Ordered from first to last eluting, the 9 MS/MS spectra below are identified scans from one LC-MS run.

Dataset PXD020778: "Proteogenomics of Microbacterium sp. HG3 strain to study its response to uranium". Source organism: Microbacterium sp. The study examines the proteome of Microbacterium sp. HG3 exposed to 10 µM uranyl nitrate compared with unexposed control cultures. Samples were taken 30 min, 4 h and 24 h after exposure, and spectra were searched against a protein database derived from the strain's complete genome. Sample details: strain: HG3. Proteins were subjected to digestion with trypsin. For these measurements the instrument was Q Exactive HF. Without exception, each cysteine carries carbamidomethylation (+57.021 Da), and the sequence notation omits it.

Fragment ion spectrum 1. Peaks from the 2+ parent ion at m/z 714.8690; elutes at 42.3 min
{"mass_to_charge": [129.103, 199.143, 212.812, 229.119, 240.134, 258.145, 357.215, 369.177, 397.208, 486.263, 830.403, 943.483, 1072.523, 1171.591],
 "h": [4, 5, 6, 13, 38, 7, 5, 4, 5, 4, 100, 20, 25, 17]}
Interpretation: ASVVELPAEETQR
Chance of being right: 90%
Elemental formula: C60H101N17O23
Monoisotopic mass: 1427.7256 Da
Interpreted peaks: 830.403 = y7+ | 240.134 = b3-H2O+ | 1072.523 = y9+ | 943.483 = y8+ | 1171.591 = y10+ | 229.119 = internal VE | 258.145 = b3+ | 357.215 = b4+ | 199.143 = internal VV | 486.263 = b5+

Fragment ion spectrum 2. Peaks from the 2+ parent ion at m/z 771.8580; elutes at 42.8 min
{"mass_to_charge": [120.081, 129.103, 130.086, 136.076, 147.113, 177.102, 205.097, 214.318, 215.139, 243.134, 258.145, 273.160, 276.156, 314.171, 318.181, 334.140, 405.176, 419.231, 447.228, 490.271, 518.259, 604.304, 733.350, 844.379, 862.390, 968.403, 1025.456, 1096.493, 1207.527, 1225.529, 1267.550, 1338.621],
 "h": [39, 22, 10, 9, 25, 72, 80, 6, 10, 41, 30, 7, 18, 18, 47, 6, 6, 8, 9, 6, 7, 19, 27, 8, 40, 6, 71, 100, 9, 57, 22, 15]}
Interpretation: GFLEAYEEGRDEK
Chance of being right: 99%
Elemental formula: C67H99N17O25
Monoisotopic mass: 1541.6998 Da
Interpreted peaks: 1096.493 = y9+ | 205.097 = b2+ | 177.102 = a2+ | 1025.456 = y8+ | 1225.529 = y10+ | 318.181 = b3+ | 243.134 = internal LE | 862.390 = y7+ | 120.081 = immonium F | 258.145 = y2-H2O+ | 733.350 = y6+ | 147.113 = y1+ | 1267.550 = b11+ | 129.103 = y1-H2O+ | 604.304 = y5+ | 276.156 = y2+ | 314.171 = internal LEA | 1338.621 = y11+ | 215.139 = internal LE-CO | 130.086 = y1-NH3+ | 447.228 = b4+ | 1207.527 = y10-H2O+ | 136.076 = immonium Y | 844.379 = y7-H2O+ | 419.231 = a4+ | 518.259 = b5+

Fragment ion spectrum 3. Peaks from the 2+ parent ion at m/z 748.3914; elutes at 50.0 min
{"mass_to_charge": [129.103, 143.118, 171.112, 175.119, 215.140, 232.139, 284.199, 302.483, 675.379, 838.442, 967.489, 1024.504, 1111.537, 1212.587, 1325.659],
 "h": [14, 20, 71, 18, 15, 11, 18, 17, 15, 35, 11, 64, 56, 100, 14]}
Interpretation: VAITSGEYTQLTGR
Chance of being right: 99%
Elemental formula: C64H106N18O23
Monoisotopic mass: 1494.7678 Da
Interpreted peaks: 1212.587 = y11+ | 171.112 = b2+ | 1024.504 = y9+ | 1111.537 = y10+ | 838.442 = y7+ | 143.118 = a2+ | 284.199 = b3+ | 175.119 = y1+ | 215.140 = internal IT | 675.379 = y6+ | 1325.659 = y12+ | 967.489 = y8+ | 232.139 = y2+

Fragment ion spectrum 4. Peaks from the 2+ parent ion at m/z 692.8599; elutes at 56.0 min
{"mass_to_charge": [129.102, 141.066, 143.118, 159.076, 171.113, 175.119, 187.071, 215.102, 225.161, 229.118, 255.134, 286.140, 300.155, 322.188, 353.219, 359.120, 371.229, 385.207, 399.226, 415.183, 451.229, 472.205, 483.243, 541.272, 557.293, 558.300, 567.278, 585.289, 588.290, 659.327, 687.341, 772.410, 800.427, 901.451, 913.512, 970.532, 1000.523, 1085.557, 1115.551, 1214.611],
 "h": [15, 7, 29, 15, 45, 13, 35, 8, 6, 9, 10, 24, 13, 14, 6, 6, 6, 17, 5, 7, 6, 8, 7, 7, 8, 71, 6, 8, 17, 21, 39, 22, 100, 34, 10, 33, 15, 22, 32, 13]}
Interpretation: GELDGIIEPANTR
Chance of being right: 99%
Elemental formula: C58H97N17O22
Monoisotopic mass: 1383.6994 Da
Interpreted peaks: 800.427 = y7+ | 558.300 = y5+ | 687.341 = y6+ | 187.071 = b2+ | 970.532 = y9+ | 286.140 = internal LDG | 1085.557 = y10+ | 159.076 = a2+ | 175.119 = y1+ | 300.155 = b3+ | 913.512 = y8+ | 229.118 = internal LD | 557.293 = a6+ | 472.205 = b5+ | 585.289 = b6+ | 415.183 = b4+ | 541.272 = y5-NH3+ | 567.278 = b6-H2O+ | 399.226 = internal LDGI
Looks chimeric with: VAVDVELAHEFR, charge 2, m/z 692.86; its peaks: 171.113 = b2+ | 322.188 = y2+ | 385.207 = b4+ | 451.229 = y3+ | 588.290 = y4+ | 659.327 = y5+ | 772.410 = y6+ | 901.451 = y7+ | 1000.523 = y8+ | 1115.551 = y9+ | 1214.611 = y10+

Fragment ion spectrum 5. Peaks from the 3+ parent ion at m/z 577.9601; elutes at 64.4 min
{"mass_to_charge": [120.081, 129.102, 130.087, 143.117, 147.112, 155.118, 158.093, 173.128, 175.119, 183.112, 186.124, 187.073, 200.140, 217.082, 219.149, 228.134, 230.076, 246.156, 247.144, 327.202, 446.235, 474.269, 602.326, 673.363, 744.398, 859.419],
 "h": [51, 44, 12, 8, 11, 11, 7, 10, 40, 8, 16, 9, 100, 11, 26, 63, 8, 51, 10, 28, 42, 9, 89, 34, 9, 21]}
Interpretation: NIVFVNDADAAGVAEAR
Chance of being right: 99%
Elemental formula: C74H118N22O26
Monoisotopic mass: 1730.8588 Da
Interpreted peaks: 200.140 = a2+ | 602.326 = y6+ | 228.134 = b2+ | 120.081 = immonium F | 246.156 = y2+ | 446.235 = y4+ | 175.119 = y1+ | 673.363 = y7+ | 327.202 = b3+ | 219.149 = internal VF-CO | 859.419 = y9+ | 247.144 = internal VF | 474.269 = b4+ | 187.073 = internal DA | 744.398 = y8+ | 230.076 = internal ND | 158.093 = y1-NH3+

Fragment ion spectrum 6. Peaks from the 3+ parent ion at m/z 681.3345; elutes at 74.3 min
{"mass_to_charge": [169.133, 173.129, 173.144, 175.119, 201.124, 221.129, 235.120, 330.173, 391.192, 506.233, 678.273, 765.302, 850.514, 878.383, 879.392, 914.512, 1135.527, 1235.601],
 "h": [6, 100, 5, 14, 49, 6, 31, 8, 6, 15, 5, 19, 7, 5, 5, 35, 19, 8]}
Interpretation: SLEMLPHVGSIISGDDSER
Chance of being right: 90%
Elemental formula: C85H140N24O32S
Monoisotopic mass: 2040.9786 Da
Interpreted peaks: 173.129 = a2+ | 201.124 = b2+ | 235.120 = internal PH | 1135.527 = y11+ | 765.302 = y7+ | 175.119 = y1+ | 391.192 = y3+ | 678.273 = y6+ | 878.383 = y8+

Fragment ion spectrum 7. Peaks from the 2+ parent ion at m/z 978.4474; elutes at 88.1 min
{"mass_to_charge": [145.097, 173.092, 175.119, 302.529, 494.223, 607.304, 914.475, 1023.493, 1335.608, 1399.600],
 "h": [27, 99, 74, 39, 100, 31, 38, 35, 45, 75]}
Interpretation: TAVDGINDM[Oxidation]SESLLGMMR
Chance of being right: 90%
Elemental formula: C78H134N22O30S3
Monoisotopic mass: 1954.8798 Da
Interpreted peaks: 494.223 = y4+ | 173.092 = b2+ | 1399.600 = y12+ | 175.119 = y1+ | 1335.608 = y12-CH4SO+ | 1023.493 = y9+ | 607.304 = y5+ | 145.097 = a2+

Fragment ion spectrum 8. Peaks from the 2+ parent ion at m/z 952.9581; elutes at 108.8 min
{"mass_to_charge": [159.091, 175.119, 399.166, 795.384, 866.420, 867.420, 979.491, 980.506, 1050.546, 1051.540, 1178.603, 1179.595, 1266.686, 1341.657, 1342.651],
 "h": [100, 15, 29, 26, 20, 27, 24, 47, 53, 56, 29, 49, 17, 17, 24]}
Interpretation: ETWFYQAIASSPAMFR
Chance of being right: 90%
Elemental formula: C89H125N21O24S
Monoisotopic mass: 1903.8927 Da
Interpreted peaks: 159.091 = immonium W | 1051.540 = y10+ M+1 | 1050.546 = y10+ | 399.166 = b3-H2O+ | 1178.603 = y11+ | 795.384 = y7+ | 1342.651 = y12+ M+1 | 979.491 = y9+ | 866.420 = y8+ | 1341.657 = y12+ | 175.119 = y1+

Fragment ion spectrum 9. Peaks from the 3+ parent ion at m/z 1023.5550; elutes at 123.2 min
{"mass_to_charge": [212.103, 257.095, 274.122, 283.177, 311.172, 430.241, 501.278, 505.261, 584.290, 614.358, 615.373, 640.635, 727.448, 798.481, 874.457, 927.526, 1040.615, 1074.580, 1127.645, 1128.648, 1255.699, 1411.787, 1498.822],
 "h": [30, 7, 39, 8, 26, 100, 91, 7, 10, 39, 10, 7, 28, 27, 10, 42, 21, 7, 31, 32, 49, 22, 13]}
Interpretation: LCPNVPAQHAVQAALSGVQSIEALIAPTGR
Chance of being right: 90%
Elemental formula: C133H222N40O41S
Monoisotopic mass: 3067.6237 Da
Interpreted peaks: 430.241 = y4+ | 501.278 = y5+ | 1255.699 = y12+ | 927.526 = y9+ | 614.358 = y6+ | 274.122 = b2+ | 1128.648 = y11+ M+1 | 1127.645 = y11+ | 212.103 = internal PN | 727.448 = y7+ | 798.481 = y8+ | 311.172 = internal PNV | 1411.787 = y14+ | 1040.615 = y10+ | 1498.822 = y15+ | 584.290 = b5+